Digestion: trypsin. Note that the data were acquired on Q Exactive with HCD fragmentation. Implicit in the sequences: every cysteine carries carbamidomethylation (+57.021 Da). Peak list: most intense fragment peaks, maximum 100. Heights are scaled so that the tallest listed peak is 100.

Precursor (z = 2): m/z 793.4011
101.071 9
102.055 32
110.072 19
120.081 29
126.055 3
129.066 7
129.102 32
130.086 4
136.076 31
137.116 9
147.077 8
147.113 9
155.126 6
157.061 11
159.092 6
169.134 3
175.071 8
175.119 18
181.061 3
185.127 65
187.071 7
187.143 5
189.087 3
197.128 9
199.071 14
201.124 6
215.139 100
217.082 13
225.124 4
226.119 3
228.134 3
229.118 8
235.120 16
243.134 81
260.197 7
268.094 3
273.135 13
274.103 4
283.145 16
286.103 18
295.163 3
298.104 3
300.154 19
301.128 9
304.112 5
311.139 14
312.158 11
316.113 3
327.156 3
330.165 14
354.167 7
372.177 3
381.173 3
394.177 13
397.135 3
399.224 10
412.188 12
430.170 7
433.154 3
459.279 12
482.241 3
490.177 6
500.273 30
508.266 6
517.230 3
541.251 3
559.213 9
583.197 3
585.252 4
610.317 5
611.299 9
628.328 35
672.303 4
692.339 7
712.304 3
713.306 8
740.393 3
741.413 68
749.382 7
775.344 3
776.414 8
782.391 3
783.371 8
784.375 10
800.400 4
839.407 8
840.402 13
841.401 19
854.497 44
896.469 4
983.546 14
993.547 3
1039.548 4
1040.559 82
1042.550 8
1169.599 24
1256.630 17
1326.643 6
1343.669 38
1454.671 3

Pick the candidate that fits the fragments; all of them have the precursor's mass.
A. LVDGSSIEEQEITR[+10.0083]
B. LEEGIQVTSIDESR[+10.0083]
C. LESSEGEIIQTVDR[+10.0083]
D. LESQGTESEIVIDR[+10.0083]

LESSEGEIIQTVDR[+10.0083], choice C. Number of matched b and y ions: 1 for A, 4 for B, 14 for C and 6 for D.

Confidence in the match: 0.99
Ion assignments:
| m/z | ion |
|---|---|
| 101.071 | imm(Q) |
| 102.055 | imm(E) |
| 147.077 | internal-SS-CO |
| 157.061 | internal-SS-H2O |
| 175.071 | internal-SS |
| 185.127 | y1 |
| 187.071 | internal-EG |
| 189.087 | internal-ES-CO |
| 199.071 | internal-ES-H2O |
| 201.124 | internal-TV |
| 215.139 | a2 |
| 217.082 | internal-ES |
| 225.124 | b2-H2O |
| 243.134 | b2 |
| 274.103 | internal-SEG |
| 286.103 | internal-ESS-H2O |
| 298.104 | internal-EGE-H2O |
| 300.154 | y2 |
| 304.112 | internal-ESS |
| 312.158 | b3-H2O |
| 316.113 | internal-EGE |
| 330.165 | b3 |
| 399.224 | y3 |
| 433.154 | internal-ESSE |
| 500.273 | y4 |
| 585.252 | b6-H2O |
| 610.317 | y5-H2O |
| 611.299 | y5-NH3 |
| 628.328 | y5 |
| 741.413 | y6 |
| 854.497 | y7 |
| 983.546 | y8 |
| 1040.559 | y9 |
| 1169.599 | y10 |
| 1256.630 | y11 |
| 1326.643 | y12-NH3 |
| 1343.669 | y12 |